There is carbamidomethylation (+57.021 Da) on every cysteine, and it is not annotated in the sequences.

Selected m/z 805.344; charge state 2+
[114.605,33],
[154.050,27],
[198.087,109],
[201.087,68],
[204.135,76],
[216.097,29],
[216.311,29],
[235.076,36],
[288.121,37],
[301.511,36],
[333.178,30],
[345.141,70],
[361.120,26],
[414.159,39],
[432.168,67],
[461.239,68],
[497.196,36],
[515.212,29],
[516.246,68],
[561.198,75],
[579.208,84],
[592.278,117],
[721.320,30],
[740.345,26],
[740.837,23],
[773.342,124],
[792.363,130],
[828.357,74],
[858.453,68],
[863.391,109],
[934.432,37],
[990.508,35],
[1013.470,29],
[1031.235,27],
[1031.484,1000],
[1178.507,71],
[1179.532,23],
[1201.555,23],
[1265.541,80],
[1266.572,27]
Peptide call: GSAESM[Oxidation]PAAAEMGAEGK - 99%
Molecular formula: C63H104N18O27S2
Share of listed intensity explained: 84%
Backbone bonds with an ion: 12 of 16
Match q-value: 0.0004
Protein: Interferon regulatory factor 2 binding protein 2 (IRF2BP2, A0A8V0XZF3)
Taxon: Gallus gallus
Neutral mass: 1608.673 Da
Labelled peaks: 204.135 (y2) | 333.178 (y3) | 461.239 (y5) | 592.278 (y6) | 721.320 (y7) | 792.363 (y8) | 863.391 (y9) | 934.432 (y10) | 1031.484 (y11) | 516.246 (y11++) | 1178.507 (y12) | 1265.541 (y13) | 216.097 (b3) | 345.141 (b4) | 432.168 (b5) | 579.208 (b6) | 1013.470 (y11-H2O) | 1201.555 (y13-CH4SO) | 198.087 (b3-H2O) | 414.159 (b5-H2O) | 515.212 (b6-CH4SO) | 561.198 (b6-H2O) | 773.342 (p-CH4SO++) | 201.087 (int. AE) | 235.076 (int. SM[Oxidation]) | 288.121 (int. SAE)

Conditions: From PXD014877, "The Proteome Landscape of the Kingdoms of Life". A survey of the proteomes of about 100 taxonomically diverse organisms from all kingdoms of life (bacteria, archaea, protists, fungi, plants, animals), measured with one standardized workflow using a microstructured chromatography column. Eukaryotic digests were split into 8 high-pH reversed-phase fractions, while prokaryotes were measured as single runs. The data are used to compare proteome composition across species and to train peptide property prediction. Sample details: organism: Gallus gallus; fraction: high-pH fraction 7. Proteolysis: trypsin. Note that the data were acquired on Q Exactive with HCD fragmentation.